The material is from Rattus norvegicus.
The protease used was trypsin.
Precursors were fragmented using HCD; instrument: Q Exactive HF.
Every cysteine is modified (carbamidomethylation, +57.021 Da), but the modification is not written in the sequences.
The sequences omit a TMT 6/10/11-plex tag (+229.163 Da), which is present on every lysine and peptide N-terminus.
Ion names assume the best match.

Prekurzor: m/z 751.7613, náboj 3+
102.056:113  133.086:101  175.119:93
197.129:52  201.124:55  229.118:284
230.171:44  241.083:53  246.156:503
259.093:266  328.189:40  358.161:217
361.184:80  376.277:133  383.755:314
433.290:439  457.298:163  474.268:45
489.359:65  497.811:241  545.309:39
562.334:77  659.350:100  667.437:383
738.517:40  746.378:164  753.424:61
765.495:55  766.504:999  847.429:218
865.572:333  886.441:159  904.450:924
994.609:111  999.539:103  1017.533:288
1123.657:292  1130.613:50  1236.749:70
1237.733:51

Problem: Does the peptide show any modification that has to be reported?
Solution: None.

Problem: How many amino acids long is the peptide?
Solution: Length: 19 residues.

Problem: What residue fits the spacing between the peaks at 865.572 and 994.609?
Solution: A difference of 129.037 is observed; it matches glutamate (E), residue mass 129.043.

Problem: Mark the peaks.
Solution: y1 +R 175.119, y2 +A 246.156, y3 +D 361.184, y4 +L 474.268, y5 +A 545.309, y6 +N 659.350, y7 +S 746.378, y8 +T 847.429, y9 +G 904.450, y10 +L 1017.533, y11 +L 1130.613, b2 +NL 457.298, b4 +PL 667.437, b5 +V 766.504, b6 +V 865.572, b7 +E 994.609, b8 +E 1123.657, b9 +L 1236.749, y9-H2O 886.441, int VE-CO 201.124, int VE 229.118, int EE-H2O 241.083, int EE 259.093, int VVE 328.189, int VEE 358.161, immonium E 102.056, cleaved tag 230.171

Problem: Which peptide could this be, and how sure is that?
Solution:
- NLPLVVEELLGTSNALDAR | 0.99

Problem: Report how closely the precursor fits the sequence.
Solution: That is an error of +1.8 ppm, since the calculated m/z is 751.7599.

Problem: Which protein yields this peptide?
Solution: FRAS1 related extracellular matrix 2 (Frem2, D3ZG74), residues 242 to 260.

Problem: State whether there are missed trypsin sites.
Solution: Missed cleavages: none.

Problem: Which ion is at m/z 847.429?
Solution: The ion observed at m/z 847.429 is y8. It represents the last 8 residues (TSNALDAR), charge 1+.